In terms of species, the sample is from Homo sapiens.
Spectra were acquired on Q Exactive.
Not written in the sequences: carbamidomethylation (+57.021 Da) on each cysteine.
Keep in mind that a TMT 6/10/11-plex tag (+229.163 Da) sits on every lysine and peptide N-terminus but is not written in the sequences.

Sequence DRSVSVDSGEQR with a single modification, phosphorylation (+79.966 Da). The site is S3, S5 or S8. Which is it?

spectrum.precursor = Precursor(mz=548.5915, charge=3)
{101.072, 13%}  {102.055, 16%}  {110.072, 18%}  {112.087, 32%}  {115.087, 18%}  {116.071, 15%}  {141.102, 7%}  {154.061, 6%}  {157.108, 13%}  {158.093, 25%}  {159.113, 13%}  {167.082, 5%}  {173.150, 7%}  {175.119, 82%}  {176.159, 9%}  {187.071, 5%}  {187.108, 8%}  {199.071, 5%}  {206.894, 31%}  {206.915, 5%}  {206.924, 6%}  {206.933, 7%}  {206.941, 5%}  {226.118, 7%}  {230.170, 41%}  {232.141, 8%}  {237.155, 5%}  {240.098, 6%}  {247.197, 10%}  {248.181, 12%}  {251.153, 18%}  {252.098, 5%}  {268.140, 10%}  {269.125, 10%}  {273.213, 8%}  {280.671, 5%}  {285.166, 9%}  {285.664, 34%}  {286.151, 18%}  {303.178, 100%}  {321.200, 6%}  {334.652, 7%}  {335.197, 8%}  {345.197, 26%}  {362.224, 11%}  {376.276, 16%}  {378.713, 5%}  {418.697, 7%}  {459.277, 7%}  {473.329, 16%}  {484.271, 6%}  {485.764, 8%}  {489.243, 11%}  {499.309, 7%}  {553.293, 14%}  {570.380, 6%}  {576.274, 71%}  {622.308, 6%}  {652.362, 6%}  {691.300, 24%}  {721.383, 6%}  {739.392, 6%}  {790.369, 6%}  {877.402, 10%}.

The modified site is S3, giving DRS[Phospho]VSVDSGEQR. Take b3^2 at 334.652 and y8 at 877.402: this evidence fits S3 and not S5. The modification must be on S3, not on S8, to fit y5 at 576.274, y6 at 691.300 and y8 at 877.402.

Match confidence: 99%
Fragment ions: 303.178 -> y2, 175.119 -> y1, 576.274 -> y5, 230.170 -> tag ion, 285.664 -> b3-H3PO4^2, 112.087 -> immonium R-NH3, 345.197 -> b1, 158.093 -> y1-NH3, 691.300 -> y6, 286.151 -> y2-NH3, 251.153 -> b2^2, 102.055 -> immonium E, 159.113 -> internal VS-CO, 101.072 -> immonium Q, 157.108 -> y1-H2O, 489.243 -> y4, 877.402 -> y8, 285.166 -> y2-H2O, 485.764 -> b7-H3PO4^2, 335.197 -> b4-H3PO4^2, 187.108 -> internal VS, 334.652 -> b3^2, 418.697 -> b5-H2O^2, 790.369 -> y7, 622.308 -> b10-H3PO4^2, 484.271 -> b2-NH3, 187.071 -> internal GE, 378.713 -> b5-H3PO4^2